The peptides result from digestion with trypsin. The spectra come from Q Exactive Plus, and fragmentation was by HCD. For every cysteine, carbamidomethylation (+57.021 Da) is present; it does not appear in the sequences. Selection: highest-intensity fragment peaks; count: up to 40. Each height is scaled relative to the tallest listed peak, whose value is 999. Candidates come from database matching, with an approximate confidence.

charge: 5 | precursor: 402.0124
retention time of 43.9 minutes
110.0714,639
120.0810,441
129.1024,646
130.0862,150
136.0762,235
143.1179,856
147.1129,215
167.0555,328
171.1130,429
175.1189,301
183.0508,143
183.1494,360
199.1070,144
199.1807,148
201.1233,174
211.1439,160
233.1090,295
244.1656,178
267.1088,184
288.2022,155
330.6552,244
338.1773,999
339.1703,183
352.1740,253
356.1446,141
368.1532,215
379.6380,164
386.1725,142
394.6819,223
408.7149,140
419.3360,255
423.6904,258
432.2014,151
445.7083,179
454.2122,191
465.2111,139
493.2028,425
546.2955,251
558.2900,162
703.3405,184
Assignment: not identified